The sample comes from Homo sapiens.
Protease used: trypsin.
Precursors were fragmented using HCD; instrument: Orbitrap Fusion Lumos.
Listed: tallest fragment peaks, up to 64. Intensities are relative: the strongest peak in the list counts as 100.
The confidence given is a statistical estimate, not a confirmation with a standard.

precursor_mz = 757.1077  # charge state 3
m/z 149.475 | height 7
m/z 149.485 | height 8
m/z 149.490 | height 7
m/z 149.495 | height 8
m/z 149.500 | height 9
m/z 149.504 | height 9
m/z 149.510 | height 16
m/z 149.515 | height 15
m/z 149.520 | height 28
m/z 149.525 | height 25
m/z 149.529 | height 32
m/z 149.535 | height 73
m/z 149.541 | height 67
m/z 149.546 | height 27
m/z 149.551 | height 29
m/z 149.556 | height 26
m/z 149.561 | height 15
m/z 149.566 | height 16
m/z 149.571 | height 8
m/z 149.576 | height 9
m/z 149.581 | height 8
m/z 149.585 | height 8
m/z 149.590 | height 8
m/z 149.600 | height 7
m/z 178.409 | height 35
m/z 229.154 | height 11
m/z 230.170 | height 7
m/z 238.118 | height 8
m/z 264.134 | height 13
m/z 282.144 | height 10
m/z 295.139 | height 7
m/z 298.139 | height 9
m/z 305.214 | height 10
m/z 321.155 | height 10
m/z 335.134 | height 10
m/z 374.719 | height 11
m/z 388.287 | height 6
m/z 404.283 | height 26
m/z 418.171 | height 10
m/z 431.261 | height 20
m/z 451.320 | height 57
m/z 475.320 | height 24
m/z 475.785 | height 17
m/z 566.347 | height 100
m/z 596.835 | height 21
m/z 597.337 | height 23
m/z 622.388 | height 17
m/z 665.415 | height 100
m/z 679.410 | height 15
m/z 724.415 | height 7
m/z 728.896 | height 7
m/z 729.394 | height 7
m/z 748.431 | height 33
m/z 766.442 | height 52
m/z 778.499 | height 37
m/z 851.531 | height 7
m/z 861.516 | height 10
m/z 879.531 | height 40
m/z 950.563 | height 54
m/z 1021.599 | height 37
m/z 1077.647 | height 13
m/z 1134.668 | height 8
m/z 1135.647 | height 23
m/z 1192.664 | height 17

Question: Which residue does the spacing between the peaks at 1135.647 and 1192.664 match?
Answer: Gap: 57.017 | Match: glycine (G) | Residue mass: 57.021

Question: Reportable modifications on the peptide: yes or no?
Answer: Yes (a TMTpro tag on the N-terminus and a TMTpro tag on K17).

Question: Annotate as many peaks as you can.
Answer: 665.415 -> y3+; 566.347 -> y2+; 451.320 -> y1+; 950.563 -> b7+; 766.442 -> b5+; 879.531 -> b6+; 778.499 -> y4+; 1021.599 -> b8+; 748.431 -> b5-H2O+; 404.283 -> b1+; 475.320 -> b2+; 1135.647 -> b9+; 622.388 -> b3+; 1192.664 -> b10+; 679.410 -> b4+; 1077.647 -> y7+; 305.214 -> intact tag; 861.516 -> b6-H2O+; 1134.668 -> y8+; 851.531 -> a6+

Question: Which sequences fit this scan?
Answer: (tmtpro)-VAFGSLAANGPTTLVDK(tmtpro)
Reliability: 99%

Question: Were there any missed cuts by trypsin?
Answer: None present.

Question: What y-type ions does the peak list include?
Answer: y1, y2, y3, y4, y7 and y8.

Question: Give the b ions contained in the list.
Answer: b1, b2, b3, b4, b5, b6, b7, b8, b9 and b10.